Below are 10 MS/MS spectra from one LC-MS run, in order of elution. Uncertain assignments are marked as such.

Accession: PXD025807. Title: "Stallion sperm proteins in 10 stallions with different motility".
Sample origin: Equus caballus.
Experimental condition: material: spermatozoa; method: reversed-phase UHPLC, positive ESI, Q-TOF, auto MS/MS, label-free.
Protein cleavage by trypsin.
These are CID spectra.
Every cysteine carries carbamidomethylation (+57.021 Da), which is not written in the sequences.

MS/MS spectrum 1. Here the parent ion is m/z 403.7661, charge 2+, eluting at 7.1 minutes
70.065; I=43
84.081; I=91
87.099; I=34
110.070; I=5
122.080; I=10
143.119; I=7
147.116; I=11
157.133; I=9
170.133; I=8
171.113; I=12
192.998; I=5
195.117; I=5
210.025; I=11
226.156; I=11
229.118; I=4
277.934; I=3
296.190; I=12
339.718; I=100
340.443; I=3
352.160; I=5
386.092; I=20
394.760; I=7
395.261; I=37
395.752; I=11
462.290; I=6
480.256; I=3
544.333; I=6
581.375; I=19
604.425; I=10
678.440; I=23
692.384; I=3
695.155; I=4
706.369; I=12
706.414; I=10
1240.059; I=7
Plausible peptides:
  KPPVPLR (confidence 45%)
Neutral mass: 805.518 Da
Peak assignments: 70.065 Imm-P; 84.081 Imm-K-NH3; 226.156 b2; 339.718 y6++; 394.760 precursor-H2O++; 581.375 y5; 678.440 y6

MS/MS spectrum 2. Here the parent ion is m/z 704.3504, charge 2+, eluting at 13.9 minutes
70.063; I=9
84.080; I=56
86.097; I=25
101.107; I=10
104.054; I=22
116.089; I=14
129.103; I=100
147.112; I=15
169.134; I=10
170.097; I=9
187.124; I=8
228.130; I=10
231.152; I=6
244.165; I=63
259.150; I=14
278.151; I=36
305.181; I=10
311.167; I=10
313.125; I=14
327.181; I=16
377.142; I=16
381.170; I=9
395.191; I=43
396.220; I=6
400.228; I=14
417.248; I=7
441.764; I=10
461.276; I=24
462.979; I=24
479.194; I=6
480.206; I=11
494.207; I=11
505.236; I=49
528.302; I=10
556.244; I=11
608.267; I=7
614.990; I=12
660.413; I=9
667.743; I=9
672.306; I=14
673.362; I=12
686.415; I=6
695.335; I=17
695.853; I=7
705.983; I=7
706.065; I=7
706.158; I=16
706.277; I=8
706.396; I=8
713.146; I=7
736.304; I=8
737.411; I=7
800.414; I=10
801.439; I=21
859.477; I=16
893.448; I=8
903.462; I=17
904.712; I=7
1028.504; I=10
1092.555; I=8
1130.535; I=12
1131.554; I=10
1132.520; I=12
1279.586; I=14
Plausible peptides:
  KFNDPVVQSDMK (confidence 99%)
Calculated mass: 1406.6864 Da
Protein: Heat shock 70 kDa protein 1-like (HSPA1L, A0A9L0QWJ4)
Neutral mass: 1406.686 Da
Peak assignments: 70.063 Imm-P; 84.080 Imm-K-NH3; 101.107 a1; 104.054 Imm-M; 147.112 y1; 278.151 y2; 377.142 FND internal; 395.191 y7-NH3++; 480.206 y4; 505.236 b4; 608.267 y5; 695.335 precursor-H2O++; 800.414 b7; 903.462 y8; 1130.535 b10; 1132.520 y10; 1279.586 y11

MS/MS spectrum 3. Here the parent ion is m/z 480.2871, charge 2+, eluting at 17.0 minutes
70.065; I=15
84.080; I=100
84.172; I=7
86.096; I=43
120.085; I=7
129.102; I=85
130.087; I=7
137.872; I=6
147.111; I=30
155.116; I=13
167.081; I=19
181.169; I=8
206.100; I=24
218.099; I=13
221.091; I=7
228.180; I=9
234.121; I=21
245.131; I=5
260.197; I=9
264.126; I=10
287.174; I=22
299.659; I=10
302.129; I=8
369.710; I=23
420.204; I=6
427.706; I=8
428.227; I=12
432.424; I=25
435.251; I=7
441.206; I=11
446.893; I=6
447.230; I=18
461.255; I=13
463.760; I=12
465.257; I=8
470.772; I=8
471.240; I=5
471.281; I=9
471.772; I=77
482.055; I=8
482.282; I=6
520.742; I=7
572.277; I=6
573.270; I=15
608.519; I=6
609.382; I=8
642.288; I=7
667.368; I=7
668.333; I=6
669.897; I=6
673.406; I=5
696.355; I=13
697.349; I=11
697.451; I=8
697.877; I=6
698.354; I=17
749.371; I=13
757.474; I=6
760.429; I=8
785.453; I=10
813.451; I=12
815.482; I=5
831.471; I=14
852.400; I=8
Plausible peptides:
  KASWNLLK (confidence 98%)
Calculated mass: 958.5600 Da
Protein: Izumo sperm-oocyte fusion 1 (IZUMO1, A0A3Q2KUM8)
Neutral mass: 958.560 Da
Peak assignments: 84.080 Imm-K-NH3; 86.096 Imm-L/I; 129.102 y1-H2O; 130.087 y1-NH3; 147.111 y1; 260.197 y2; 287.174 b3; 471.281 precursor-H2O++; 471.772 precursor-NH3++; 673.406 y5; 760.429 y6; 813.451 b7; 831.471 y7

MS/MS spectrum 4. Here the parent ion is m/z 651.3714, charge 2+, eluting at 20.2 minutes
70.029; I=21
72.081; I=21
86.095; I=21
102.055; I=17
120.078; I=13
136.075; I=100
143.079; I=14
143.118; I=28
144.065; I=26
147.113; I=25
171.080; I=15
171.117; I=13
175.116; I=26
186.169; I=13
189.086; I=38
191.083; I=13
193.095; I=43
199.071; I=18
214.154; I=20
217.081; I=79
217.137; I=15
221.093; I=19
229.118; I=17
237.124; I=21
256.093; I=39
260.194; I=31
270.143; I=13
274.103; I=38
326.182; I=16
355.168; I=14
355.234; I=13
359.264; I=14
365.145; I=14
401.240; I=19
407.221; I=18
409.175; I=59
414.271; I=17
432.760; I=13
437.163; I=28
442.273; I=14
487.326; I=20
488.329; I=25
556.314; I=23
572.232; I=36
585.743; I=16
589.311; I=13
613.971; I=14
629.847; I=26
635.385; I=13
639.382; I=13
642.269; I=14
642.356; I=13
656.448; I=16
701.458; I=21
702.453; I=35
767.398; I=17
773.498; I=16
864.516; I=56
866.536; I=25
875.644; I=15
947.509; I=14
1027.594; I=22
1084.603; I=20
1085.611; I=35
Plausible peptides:
  AAVLEAMTALRR (confidence 85%)
Calculated mass: 1300.7285 Da
Protein: Delta-aminolevulinic acid dehydratase (ALAD, A0A9L0RDT1)
Neutral mass: 1300.728 Da
Peak assignments: 72.081 Imm-V; 86.095 Imm-L/I; 102.055 Imm-E; 143.079 b2; 175.116 y1; 214.154 a3; 355.234 b4; 642.356 precursor-H2O++; 947.509 y8

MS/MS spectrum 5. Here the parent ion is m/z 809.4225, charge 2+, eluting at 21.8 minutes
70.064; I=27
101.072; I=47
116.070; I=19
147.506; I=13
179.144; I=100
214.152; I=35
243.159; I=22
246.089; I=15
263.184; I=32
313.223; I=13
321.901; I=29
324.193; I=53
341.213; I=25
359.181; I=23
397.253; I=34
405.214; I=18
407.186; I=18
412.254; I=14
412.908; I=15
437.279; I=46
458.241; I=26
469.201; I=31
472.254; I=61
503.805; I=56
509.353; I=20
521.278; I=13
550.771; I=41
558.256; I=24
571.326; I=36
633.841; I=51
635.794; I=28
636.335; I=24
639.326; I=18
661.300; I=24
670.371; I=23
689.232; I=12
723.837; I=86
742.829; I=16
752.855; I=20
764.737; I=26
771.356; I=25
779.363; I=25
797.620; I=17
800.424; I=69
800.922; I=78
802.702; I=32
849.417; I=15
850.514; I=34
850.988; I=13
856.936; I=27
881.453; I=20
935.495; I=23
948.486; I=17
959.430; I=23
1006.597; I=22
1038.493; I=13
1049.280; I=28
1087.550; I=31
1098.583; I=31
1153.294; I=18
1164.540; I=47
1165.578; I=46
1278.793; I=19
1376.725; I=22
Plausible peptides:
  QIVLSEVEAQTLCK (confidence 90%)
Calculated mass: 1616.8444 Da
Protein: Thioredoxin domain-containing protein 3 (NME8, F7A1E6)
Neutral mass: 1616.830 Da
Peak assignments: 101.072 a1; 214.152 a2; 313.223 a3; 324.193 b3-NH3; 341.213 b3; 437.279 b4-NH3; 521.278 y4; 639.326 y11++; 670.371 b6; 800.424 precursor-H2O++; 800.922 precursor-NH3++; 849.417 y7; 881.453 b8-NH3; 948.486 y8; 1164.540 y10; 1376.725 y12

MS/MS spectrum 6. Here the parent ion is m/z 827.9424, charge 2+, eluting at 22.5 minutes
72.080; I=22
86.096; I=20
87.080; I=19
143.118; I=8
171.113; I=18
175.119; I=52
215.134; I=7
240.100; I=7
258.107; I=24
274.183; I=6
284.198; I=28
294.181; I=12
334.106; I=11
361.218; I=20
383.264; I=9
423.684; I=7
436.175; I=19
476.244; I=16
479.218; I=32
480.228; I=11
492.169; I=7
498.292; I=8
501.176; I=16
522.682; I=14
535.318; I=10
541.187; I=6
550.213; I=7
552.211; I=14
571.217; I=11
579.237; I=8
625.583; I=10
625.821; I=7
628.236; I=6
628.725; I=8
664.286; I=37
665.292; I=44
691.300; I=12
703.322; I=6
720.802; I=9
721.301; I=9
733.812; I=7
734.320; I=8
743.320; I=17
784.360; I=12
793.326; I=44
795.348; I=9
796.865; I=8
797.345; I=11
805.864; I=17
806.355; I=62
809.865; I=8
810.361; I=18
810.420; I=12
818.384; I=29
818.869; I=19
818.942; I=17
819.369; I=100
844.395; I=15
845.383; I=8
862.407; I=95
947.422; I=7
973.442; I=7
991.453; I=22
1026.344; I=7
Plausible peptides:
  EQLELHQELQLFK (confidence 50%)
  LGLVSTCGPGAPVNRR selected as M+1 (confidence 5%)
Neutral mass: 1653.870 Da
Peak assignments (best match): 86.096 Imm-L/I; 240.100 b2-H2O; 258.107 b2; 294.181 y2; 535.318 y4; 818.942 precursor-H2O++

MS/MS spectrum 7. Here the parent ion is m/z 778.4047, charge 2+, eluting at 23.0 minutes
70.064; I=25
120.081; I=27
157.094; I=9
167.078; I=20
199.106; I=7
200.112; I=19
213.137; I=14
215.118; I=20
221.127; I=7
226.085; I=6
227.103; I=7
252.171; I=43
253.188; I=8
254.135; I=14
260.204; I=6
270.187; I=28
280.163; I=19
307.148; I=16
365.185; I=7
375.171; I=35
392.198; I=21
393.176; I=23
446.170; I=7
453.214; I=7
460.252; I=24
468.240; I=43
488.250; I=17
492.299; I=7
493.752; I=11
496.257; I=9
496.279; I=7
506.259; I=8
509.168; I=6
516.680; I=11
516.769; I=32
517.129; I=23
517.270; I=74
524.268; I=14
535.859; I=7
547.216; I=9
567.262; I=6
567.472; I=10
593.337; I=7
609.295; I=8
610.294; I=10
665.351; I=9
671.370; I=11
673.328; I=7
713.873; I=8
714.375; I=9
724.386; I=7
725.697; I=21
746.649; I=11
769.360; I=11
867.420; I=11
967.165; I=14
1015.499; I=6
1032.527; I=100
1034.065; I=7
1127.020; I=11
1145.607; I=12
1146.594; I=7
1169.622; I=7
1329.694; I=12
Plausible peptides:
  EPPSLPPNMTFGIR (confidence 99%)
Calculated mass: 1554.7864 Da
Protein: Cilia and flagella associated protein 77 (CFAP77, A0A9L0SXG7)
Neutral mass: 1554.795 Da
Peak assignments: 70.064 Imm-P; 120.081 Imm-F; 199.106 a2; 227.103 b2; 393.176 b4-H2O; 468.240 y8++; 492.299 y4; 496.279 a5; 506.259 b5-H2O; 516.769 y9++; 524.268 b5; 593.337 y5; 665.351 y12++; 713.873 y13++; 714.375 y13++ isotope; 724.386 y6; 1015.499 y9-NH3; 1032.527 y9; 1145.607 y10; 1329.694 y12

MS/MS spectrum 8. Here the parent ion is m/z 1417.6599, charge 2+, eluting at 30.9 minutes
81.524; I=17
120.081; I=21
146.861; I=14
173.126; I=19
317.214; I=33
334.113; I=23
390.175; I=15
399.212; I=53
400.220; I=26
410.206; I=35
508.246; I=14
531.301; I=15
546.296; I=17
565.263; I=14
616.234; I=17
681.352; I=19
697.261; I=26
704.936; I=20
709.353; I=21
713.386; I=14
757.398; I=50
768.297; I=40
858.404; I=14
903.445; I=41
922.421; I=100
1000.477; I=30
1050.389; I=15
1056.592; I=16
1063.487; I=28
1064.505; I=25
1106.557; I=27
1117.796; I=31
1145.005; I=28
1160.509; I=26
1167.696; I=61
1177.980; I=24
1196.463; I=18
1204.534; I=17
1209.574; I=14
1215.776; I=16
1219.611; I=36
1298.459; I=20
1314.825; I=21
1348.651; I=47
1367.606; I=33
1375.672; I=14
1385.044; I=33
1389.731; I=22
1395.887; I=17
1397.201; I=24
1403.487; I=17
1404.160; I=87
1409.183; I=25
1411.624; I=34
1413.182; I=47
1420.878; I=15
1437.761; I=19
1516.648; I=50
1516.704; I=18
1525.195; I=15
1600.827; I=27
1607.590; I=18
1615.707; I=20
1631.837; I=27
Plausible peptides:
  GLEVFYPELGNVGCMFVPVCNNYR (confidence 90%)
Calculated mass: 2833.3026 Da
Protein: Phosphatidylethanolamine binding protein 4 (PEBP4, A0A9L0T910)
Neutral mass: 2833.305 Da
Peak assignments: 120.081 Imm-F; 546.296 b5; 709.353 b6; 922.421 y7; 1063.487 y18++; 1145.005 y19++; 1219.611 b11; 1375.672 b13; 1516.648 y12; 1615.707 y13

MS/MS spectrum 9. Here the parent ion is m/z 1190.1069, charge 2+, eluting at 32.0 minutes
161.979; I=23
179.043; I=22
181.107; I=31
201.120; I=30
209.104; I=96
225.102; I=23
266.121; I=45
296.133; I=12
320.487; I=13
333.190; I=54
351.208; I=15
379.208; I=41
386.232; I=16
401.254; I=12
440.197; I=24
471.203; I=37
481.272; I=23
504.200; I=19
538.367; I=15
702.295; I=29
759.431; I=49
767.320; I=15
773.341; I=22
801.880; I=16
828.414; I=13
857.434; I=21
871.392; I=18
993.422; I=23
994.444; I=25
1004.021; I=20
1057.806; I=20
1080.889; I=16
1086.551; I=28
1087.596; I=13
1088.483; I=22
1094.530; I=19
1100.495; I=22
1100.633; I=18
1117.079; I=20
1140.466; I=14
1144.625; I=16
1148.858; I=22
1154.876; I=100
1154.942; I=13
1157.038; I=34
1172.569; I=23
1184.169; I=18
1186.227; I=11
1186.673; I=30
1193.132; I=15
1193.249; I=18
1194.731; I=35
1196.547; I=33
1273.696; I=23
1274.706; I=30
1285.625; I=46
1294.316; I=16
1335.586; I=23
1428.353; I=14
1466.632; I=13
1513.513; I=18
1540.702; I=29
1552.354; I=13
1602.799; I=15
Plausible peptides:
  AHGLCYAYGLSVQSILAELTGR (confidence 99%)
Calculated mass: 2378.2053 Da
Protein: Pyruvate dehydrogenase E1 component subunit alpha (PDHA2, A0A5F5PZG6)
Neutral mass: 2378.199 Da
Peak assignments: 181.107 a2; 209.104 b2; 266.121 b3; 333.190 y3; 379.208 b4; 702.295 b6; 759.431 y7; 773.341 b7; 801.880 b15-H2O++; 993.422 b9; 1087.596 y10; 1088.483 b10-H2O; 1094.530 b21-NH3++; 1186.673 y11; 1273.696 y12; 1274.706 y12 isotope; 1602.799 b15-H2O

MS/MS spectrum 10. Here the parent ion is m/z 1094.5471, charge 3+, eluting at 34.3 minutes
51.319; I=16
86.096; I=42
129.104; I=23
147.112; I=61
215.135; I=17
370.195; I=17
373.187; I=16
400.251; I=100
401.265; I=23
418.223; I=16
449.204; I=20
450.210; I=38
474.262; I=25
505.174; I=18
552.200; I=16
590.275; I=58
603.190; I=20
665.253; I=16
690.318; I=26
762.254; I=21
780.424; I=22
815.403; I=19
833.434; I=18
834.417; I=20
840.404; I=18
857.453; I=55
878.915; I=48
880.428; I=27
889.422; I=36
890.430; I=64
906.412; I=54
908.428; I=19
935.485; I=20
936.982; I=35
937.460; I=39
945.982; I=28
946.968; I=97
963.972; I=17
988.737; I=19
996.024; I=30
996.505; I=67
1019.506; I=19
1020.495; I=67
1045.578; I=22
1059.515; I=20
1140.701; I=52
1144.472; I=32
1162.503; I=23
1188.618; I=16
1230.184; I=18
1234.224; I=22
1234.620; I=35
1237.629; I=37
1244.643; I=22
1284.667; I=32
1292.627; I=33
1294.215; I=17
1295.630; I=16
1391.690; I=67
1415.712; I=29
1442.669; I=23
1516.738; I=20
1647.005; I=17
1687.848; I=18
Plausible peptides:
  HSPQLAQAIVDCGALDTLVICLEDFDPGVK (confidence 90%)
Calculated mass: 3280.6108 Da
Protein: Sperm-associated antigen 6 (SPAG6, F6SVJ0)
Neutral mass: 3280.619 Da
Peak assignments: 86.096 Imm-L/I; 129.104 y1-H2O; 147.112 y1; 373.187 b7-NH3++; 400.251 y4; 450.210 b4; 590.275 y10++; 815.403 b8-H2O; 833.434 b8; 880.428 b17-H2O++; 889.422 b17++; 906.412 y8; 936.982 b18-H2O++; 937.460 b18-NH3++; 945.982 b18++; 1019.506 y9; 1045.578 b10; 1162.503 y10-NH3; 1188.618 b22++; 1292.627 y11; 1391.690 y12